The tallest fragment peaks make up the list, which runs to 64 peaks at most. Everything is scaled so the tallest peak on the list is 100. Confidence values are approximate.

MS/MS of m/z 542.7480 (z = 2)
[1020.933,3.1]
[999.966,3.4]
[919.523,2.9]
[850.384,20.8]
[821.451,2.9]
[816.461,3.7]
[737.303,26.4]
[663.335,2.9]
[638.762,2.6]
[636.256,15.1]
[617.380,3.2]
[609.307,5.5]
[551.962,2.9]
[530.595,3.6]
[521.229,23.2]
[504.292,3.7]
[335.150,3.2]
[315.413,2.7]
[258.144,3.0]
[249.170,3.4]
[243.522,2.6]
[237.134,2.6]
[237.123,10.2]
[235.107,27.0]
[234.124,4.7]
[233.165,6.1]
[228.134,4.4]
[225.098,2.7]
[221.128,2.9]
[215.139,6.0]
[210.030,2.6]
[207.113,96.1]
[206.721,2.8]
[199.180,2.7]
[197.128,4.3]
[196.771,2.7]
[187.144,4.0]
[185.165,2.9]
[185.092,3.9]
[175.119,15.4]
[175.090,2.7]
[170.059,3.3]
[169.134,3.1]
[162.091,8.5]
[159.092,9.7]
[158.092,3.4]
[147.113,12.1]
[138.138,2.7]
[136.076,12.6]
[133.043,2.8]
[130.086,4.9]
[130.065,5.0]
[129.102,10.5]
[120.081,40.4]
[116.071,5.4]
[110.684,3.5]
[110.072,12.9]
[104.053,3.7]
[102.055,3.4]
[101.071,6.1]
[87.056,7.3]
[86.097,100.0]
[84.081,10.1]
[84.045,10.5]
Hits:
- SFLTDWC[Carbamidomethyl]R 99%
Monoisotopic mass: 1083.4808 Da
Precursor error: +0.6 ppm
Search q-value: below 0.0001
Protein's organism: Dicentrarchus labrax
Observed mass: 1083.481 Da
Residues whose order the peaks leave open: S1-F2
Explained peaks:
- imm L/I, 86.097
- imm F, 120.081
- imm C(cam), 133.043
- y1-NH3, 158.092
- imm W, 159.092
- y1, 175.119
- internal LT-CO, 187.144
- internal LT-H2O, 197.128
- a2, 207.113
- internal LT, 215.139
- b2, 235.107
- y2, 335.150
- y3, 521.229
- y4, 636.256
- y5, 737.303
- y6, 850.384

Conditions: In terms of species, the sample is from Dicentrarchus labrax. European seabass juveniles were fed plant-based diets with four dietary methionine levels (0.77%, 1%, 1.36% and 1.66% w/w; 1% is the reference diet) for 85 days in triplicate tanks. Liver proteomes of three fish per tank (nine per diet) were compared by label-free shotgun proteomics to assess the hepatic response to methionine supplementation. Conditions of this sample: material: liver; time: 85 days of feeding. The peptides result from digestion with trypsin. Acquisition instrument: Q Exactive.